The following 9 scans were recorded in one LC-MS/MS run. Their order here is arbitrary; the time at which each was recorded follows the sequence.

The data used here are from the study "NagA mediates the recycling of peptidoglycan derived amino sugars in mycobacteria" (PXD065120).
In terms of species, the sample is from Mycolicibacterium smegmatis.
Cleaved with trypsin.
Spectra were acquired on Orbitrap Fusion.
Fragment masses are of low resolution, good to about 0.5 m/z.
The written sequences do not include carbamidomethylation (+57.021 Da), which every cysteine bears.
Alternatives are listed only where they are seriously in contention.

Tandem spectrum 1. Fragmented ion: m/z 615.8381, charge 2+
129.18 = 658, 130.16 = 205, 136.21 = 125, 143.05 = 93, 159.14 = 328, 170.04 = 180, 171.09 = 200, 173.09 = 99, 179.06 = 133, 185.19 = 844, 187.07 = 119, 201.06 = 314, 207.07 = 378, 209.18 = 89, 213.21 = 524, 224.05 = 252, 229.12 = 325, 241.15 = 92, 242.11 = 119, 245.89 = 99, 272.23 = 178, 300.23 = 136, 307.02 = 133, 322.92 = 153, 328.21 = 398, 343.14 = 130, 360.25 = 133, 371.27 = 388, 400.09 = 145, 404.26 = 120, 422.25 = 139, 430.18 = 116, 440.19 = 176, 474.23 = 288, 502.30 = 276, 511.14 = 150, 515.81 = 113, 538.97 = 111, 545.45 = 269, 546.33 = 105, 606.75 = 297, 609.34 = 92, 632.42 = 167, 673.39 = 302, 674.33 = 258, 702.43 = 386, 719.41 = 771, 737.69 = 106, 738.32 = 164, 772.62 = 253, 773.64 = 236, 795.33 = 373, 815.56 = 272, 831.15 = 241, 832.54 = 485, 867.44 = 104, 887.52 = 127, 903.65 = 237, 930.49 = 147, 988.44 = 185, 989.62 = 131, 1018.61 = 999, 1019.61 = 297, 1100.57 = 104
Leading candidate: LVDAISSAIGER
ID confidence: confident
What each peak is: a2 185.19 | b2 213.21 | a3 300.23 | b3 328.21 | y7^2 360.25 | a4 371.27 | y4 474.23 | y5 545.45 | y5 13C 546.33 | prec-H2O^2 606.75 | y6 632.42 | y7-NH3 702.43 | y7 719.41 | y8 832.54 | y9 903.65 | y10 1018.61 | y10 13C 1019.61 | y11-NH3 1100.57
tR = 57.3 min

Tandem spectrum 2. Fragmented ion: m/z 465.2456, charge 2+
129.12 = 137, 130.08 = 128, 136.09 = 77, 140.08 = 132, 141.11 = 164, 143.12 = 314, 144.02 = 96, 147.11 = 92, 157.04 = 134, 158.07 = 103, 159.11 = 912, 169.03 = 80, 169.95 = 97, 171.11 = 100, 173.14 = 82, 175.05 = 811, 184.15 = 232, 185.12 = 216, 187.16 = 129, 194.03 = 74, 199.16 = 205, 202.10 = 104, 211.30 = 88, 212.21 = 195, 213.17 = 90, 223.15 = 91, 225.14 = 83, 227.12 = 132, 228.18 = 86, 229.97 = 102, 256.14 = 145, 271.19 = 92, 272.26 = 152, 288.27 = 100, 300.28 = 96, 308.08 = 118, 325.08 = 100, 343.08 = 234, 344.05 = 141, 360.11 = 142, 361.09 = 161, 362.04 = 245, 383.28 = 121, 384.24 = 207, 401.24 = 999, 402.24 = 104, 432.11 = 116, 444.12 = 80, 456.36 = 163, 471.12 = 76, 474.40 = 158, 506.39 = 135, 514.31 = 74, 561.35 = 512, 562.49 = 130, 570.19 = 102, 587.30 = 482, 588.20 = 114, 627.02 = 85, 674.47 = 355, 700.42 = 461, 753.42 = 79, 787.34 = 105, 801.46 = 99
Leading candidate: QTLWPER
ID confidence: confident
What each peak is: imm. W 159.11 | y1 175.05 | a2 202.10 | b2 229.97 | b3 343.08 | y3 401.24 | y3 13C 402.24 | prec-H2O^2 456.36 | y4 587.30 | y4 13C 588.20 | y5 700.42 | y6 801.46
tR = 41.3 min

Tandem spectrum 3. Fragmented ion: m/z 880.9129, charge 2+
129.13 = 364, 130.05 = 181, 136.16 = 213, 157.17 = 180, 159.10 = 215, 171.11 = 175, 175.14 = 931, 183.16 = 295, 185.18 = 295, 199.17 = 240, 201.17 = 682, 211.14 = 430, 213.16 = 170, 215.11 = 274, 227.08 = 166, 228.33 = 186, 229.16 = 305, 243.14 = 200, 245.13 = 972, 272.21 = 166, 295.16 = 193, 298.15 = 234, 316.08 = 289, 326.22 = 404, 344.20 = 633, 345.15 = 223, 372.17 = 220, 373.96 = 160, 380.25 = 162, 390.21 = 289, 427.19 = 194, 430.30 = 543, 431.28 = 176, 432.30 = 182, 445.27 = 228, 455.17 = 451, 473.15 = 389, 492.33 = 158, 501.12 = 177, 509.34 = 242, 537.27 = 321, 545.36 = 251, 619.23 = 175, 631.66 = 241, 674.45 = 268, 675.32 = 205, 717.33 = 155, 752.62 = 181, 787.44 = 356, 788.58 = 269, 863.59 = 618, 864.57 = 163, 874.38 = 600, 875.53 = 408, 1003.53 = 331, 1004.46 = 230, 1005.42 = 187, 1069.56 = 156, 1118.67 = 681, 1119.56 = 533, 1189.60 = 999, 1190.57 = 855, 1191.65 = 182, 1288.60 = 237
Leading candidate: EVDEVADESLEDLAAR
ID confidence: confident
What each peak is: y1-H2O 157.17 | y1 175.14 | a2 201.17 | b2-H2O 211.14 | b2 229.16 | a3 316.08 | b3-H2O 326.22 | b3 344.20 | y4 430.30 | y4 13C 431.28 | a4 445.27 | b4-H2O 455.17 | b4 473.15 | y5 545.36 | y6 674.45 | y7 787.44 | y8 874.38 | y8 13C 875.53 | y9 1003.53 | y9 13C 1004.46 | b10-H2O 1069.56 | y10 1118.67 | y10 13C 1119.56 | y11 1189.60 | y11 13C 1190.57 | y12 1288.60
tR = 75.7 min

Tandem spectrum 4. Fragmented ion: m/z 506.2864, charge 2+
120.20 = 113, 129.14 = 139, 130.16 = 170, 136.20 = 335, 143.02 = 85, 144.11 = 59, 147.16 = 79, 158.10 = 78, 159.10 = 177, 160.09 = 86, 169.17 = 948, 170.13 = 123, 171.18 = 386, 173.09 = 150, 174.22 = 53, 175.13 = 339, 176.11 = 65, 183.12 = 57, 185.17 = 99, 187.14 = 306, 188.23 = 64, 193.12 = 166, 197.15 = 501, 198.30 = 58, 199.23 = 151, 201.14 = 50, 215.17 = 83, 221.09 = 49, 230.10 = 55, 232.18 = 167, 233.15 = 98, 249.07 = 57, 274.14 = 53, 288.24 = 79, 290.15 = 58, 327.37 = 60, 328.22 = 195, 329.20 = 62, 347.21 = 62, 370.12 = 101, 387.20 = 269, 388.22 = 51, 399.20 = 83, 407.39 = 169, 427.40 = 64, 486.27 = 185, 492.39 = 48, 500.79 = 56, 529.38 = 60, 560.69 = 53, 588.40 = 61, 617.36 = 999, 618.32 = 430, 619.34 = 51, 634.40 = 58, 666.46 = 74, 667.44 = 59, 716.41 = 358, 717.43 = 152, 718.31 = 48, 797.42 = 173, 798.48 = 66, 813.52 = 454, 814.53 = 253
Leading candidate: VVPVMVPDR
ID confidence: confident
What each peak is: y1-NH3 158.10 | a2 171.18 | y1 175.13 | b2 199.23 | y2 290.15 | y3-NH3 370.12 | y3 387.20 | y3 13C 388.22 | y7^2 407.39 | y4 486.27 | y5 617.36 | y5 13C 618.32 | y6 716.41 | y6 13C 717.43 | y7 813.52 | y7 13C 814.53
tR = 44.1 min

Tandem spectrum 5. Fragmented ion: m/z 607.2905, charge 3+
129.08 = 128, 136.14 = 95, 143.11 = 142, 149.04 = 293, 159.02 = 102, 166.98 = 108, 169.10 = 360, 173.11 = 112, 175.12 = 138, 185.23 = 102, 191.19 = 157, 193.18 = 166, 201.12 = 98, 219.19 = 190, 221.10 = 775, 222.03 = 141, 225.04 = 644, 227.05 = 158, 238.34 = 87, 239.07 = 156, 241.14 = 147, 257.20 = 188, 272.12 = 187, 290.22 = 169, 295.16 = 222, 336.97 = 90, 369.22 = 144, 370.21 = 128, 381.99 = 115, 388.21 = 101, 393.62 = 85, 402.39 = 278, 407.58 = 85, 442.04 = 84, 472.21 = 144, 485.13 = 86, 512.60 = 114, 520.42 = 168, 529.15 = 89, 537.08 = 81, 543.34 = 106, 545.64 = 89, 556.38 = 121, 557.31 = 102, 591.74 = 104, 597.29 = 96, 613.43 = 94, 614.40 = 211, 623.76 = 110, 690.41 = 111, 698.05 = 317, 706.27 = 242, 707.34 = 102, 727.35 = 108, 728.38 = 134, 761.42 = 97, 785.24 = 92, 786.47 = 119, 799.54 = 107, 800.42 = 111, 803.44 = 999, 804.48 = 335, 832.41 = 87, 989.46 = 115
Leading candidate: FAAAEAEAANAPVSNGSSR
ID confidence: confident
What each peak is: y1 or y3^2 175.12 | a2 191.19 | b2-H2O 201.12 | b2 219.19 | b3 290.22 | y4-H2O 388.21 | y8^2 402.39 | y5 520.42 | b6-H2O 543.34 | b7 690.41 | y7 706.27 | y7 13C 707.34 | b8 761.42 | y8-NH3 786.47 | y8 803.44 | y8 13C 804.48 | b9 832.41
tR = 34.9 min

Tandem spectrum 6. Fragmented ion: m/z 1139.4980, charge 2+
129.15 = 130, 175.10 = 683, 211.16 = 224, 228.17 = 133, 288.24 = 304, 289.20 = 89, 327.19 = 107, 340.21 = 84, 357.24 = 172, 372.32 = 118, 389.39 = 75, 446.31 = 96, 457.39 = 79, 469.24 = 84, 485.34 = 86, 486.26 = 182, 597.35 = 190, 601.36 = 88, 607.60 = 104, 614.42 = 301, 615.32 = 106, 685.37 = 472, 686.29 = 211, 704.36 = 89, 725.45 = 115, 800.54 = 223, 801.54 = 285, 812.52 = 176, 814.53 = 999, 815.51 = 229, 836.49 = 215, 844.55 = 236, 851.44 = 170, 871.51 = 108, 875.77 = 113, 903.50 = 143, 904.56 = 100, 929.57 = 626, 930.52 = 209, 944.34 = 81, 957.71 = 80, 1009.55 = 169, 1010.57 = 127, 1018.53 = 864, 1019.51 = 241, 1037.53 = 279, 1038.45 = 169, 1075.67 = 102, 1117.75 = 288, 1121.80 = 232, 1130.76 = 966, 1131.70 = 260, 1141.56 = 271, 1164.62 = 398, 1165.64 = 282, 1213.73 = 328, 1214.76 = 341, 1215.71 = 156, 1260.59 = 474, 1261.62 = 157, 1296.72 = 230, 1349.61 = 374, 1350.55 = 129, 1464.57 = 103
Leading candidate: AREEMSGAADESDDEAPAGTIR
ID confidence: confident
What each peak is: y1 175.10 | b2-NH3 211.16 | b2 228.17 | y2 288.24 | b3-NH3 340.21 | b3 357.24 | y3-NH3 372.32 | y3 389.39 | y4 446.31 | b4-NH3 469.24 | b4 486.26 | y6-NH3 597.35 | y6 614.42 | y6 13C 615.32 | y7 685.37 | b6 704.36 | y8 814.53 | y8 13C 815.51 | b9 903.50 | b9 13C 904.56 | y9 929.57 | y9 13C 930.52 | b10 1018.53 | b10 13C 1019.51 | prec-H2O^2 1130.76 | y12 1260.59 | y12 13C 1261.62 | b13 1349.61 | b13 13C 1350.55 | b14 1464.57
tR = 30.4 min

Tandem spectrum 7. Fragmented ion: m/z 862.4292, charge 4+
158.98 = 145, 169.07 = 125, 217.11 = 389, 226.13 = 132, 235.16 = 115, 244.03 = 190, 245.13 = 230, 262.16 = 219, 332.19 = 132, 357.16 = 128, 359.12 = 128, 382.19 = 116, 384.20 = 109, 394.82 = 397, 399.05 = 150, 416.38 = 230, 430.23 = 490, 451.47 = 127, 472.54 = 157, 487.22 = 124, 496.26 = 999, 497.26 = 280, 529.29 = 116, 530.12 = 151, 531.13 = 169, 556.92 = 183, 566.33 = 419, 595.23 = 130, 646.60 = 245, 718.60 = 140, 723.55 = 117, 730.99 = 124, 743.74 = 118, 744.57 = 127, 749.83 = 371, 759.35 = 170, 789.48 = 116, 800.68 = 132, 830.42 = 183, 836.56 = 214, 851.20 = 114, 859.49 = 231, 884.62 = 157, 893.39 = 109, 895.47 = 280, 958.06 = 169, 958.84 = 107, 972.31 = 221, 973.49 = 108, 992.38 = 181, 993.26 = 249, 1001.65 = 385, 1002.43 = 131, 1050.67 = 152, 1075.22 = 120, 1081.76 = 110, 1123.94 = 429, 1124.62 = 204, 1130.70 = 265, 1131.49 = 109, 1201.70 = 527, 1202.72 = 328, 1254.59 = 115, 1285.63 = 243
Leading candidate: APGALGLHAALTGAPFSGADAIAMGFADHYVPHDK
ID confidence: confident
What each peak is: b2 169.07 | b3 226.13 | y2-NH3 245.13 | y2 262.16 | y3-NH3 or a5 382.19 | b9^2 394.82 | b10^2 430.23 | y4 496.26 | y4 13C 497.26 | y5 595.23 | b16^2 723.55 | y13^2 744.57 | y21^3 749.83 | y15^2 836.56 | b10 859.49 | y7 895.47 | y18^2 958.06 | y19^2 1001.65 | y20^2 1075.22 | b24^2 1081.76 | y21^2 1123.94 | b13 1130.70 | b14 1201.70 | b14 13C 1202.72 | y11 1285.63
tR = 97.0 min

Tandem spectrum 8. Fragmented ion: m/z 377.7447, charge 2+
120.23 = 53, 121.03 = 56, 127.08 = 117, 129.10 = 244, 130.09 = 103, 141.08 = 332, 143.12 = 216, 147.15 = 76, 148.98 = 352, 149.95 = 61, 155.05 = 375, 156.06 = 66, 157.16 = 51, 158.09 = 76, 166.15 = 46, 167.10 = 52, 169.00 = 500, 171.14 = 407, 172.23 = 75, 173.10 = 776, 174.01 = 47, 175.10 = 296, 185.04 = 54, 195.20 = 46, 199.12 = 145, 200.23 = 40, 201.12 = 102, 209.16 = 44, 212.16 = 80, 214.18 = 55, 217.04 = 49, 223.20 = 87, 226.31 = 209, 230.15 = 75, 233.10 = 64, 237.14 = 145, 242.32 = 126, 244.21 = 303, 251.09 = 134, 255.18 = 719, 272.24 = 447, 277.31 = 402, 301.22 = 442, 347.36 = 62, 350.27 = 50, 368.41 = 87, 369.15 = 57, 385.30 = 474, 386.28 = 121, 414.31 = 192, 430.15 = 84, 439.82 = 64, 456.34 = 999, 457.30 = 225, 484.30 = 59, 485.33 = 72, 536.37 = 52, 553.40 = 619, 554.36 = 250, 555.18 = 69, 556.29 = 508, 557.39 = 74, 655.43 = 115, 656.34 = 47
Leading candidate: VVAALGPK
ID confidence: confident
What each peak is: y1-H2O 129.10 | y1 147.15 | a2 171.14 | b2 199.12 | a3 242.32 | y2 244.21 | y3 301.22 | y4 414.31 | y5 485.33 | y6 556.29 | y6 13C 557.39 | y7 655.43 | y7 13C 656.34
tR = 27.2 min

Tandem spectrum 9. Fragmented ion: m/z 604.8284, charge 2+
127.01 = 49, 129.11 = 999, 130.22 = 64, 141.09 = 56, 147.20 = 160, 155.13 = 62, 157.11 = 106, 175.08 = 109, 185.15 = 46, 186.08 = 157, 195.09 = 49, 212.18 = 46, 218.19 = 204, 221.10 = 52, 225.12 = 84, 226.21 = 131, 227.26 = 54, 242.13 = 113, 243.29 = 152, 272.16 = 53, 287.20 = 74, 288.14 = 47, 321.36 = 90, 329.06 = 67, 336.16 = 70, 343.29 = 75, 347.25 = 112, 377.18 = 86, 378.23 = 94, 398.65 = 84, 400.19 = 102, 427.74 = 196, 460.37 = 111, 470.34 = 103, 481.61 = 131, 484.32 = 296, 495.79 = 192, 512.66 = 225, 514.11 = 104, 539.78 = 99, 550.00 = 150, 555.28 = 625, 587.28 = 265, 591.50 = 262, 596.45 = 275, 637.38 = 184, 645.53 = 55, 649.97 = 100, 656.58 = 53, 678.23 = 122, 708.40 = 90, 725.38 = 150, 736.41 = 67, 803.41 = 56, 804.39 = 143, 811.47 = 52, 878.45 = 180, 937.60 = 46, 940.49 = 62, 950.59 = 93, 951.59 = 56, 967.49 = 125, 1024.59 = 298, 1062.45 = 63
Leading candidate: LQNQAPERPR
ID confidence: confident
What each peak is: y1-H2O 157.11 | y1 175.08 | b2-NH3 225.12 | b2 242.13 | y2 272.16 | b4 or y8^2 484.32 | b5 555.28 | y6-NH3 708.40 | y6 725.38 | b8 937.60 | y8 967.49
tR = 19.8 min